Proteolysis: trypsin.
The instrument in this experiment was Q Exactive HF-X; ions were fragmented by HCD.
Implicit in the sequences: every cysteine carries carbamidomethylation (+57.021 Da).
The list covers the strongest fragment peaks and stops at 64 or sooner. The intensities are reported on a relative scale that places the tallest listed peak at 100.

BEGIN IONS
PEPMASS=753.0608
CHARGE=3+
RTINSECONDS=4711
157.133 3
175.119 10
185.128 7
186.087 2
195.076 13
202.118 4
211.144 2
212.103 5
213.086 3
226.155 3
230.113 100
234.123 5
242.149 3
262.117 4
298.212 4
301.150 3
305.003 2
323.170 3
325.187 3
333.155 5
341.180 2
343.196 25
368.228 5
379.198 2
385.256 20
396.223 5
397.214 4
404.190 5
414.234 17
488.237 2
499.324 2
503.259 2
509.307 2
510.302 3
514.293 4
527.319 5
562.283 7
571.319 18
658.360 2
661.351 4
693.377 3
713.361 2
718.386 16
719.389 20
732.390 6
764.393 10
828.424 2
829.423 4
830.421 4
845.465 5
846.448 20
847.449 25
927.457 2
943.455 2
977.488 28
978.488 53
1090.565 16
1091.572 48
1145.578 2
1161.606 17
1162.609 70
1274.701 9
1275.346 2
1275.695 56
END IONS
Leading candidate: NFAAVINPPQSCILAVGQTEK, 0.90
Mods: only the fixed ones
Chemical formula: C99H161N27O31S
Theoretical neutral mass: 2256.1573 Da
Explained intensity: 10%
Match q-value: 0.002
Order taken from the database: N1-F2, I6-N7, P8-I13, G17-K21
Fragment ions: a2 (234.12); b2 (262.12); b3 (333.16); b4 (404.19); y8-H2O²⁺ (414.23); y4-NH3 (488.24); b5 (503.26); y5 (562.28); y6 (661.35); b7-NH3 (713.36); y7 (732.39); y14²⁺ (764.39); y8 (845.47)